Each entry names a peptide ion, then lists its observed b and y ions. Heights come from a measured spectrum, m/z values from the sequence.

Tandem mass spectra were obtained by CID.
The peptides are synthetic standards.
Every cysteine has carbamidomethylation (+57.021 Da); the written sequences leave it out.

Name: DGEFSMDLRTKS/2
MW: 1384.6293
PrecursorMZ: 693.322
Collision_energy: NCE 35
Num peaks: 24
234.145 3 y2
302.098 20 b3
335.193 5 y3
425.726 3 y7(2+)
449.167 9 b4
469.242 8 y8(2+)
491.294 21 y4
526.229 6 b9(2+)
536.199 11 b5
542.776 36 y9(2+)
576.753 17 b10(2+)
604.378 59 y5
607.298 17 y10(2+)
635.808 100 y11(2+)
640.801 24 b11(2+)
667.239 23 b6
719.405 30 y6
782.266 23 b7
850.445 26 y7
895.350 15 b8
937.477 53 y8
1051.451 21 b9
1084.546 17 y9
1152.499 15 b10

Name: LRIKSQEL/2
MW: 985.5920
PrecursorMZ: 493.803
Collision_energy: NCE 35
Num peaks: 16
261.145 5 y2
270.192 21 b2
299.705 2 b5(2+)
363.735 13 b6(2+)
383.277 13 b3
389.203 3 y3
428.256 61 b7(2+)
437.261 100 y7(2+)
476.235 33 y4
511.371 48 b4
598.404 8 b5
604.330 5 y5
717.414 13 y6
726.462 32 b6
855.505 3 b7
873.515 2 y7

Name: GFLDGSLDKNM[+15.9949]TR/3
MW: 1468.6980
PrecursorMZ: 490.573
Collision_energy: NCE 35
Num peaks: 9
205.097 8 b2
318.181 4 b3
423.202 6 y3
433.208 2 b4
447.229 1 y7(2+)
519.256 5 y9(2+)
576.769 20 y10(2+)
577.262 19 b6
633.311 100 y11(2+)

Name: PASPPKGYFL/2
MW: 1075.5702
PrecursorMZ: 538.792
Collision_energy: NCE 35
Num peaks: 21
169.097 24 b2
256.129 42 b3
279.170 19 y2
353.182 1 b4
362.705 3 y6(2+)
399.711 3 b8(2+)
411.231 11 y7(2+)
442.234 1 y3
450.235 10 b5
454.747 15 y8(2+)
473.245 40 b9(2+)
499.255 3 y4
578.330 7 b6
627.350 3 y5
635.351 1 b7
724.403 25 y6
798.414 21 b8
821.456 86 y7
908.488 100 y8
945.483 25 b9
979.525 14 y9

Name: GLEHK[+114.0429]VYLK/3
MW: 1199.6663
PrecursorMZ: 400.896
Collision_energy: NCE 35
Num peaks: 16
147.113 6 y1
171.113 28 b2
260.197 6 y2
261.668 2 y4(2+)
340.180 8 b5(2+)
389.714 52 b6(2+)
423.260 37 y3
437.214 5 b4
451.266 34 y6(2+)
471.246 9 b7(2+)
515.788 100 y7(2+)
522.329 12 y4
527.788 11 b8(2+)
572.330 12 y8(2+)
764.466 5 y5
778.421 2 b6

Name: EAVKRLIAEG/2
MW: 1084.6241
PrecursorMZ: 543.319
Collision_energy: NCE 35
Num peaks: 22
201.087 39 b2
205.082 5 y2
276.119 24 y3
300.155 5 b3
349.221 3 b6(2+)
389.203 5 y4
393.745 15 y7(2+)
405.763 19 b7(2+)
428.250 16 b4
441.282 29 b8(2+)
443.279 74 y8(2+)
478.798 100 y9(2+)
502.287 6 y5
505.803 89 b9(2+)
584.352 11 b5
658.388 48 y6
697.436 19 b6
786.483 46 y7
810.520 69 b7
881.557 29 b8
885.552 21 y8
956.589 2 y9

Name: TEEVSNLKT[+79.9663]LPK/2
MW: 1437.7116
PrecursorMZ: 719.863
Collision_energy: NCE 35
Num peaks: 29
231.098 14 b2
244.166 60 y2
357.250 31 y3
360.140 71 b3
390.225 9 y6(2+)
447.246 4 y7(2+)
451.235 4 b8(2+)
459.209 32 b4
490.762 17 y8(2+)
538.264 16 y4
540.297 23 y9(2+)
541.742 15 b9(2+)
546.241 68 b5
598.284 6 b10(2+)
604.818 41 y10(2+)
646.810 36 b11(2+)
660.284 10 b6
666.359 100 y5
669.339 32 y11(2+)
773.368 71 b7
779.443 19 y6
893.486 24 y7
901.463 98 b8
980.518 63 y8
1079.586 17 y9
1082.477 18 b9
1195.561 27 b10
1208.629 5 y10
1292.613 9 b11

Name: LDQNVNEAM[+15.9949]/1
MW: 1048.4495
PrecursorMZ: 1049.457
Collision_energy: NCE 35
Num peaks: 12
357.177 4 b3
366.133 2 y3
471.220 4 b4
480.176 29 y4
570.288 43 b5
579.244 13 y5
684.331 20 b6
693.287 13 y6
813.374 83 b7
821.346 16 y7
884.411 100 b8
936.373 2 y8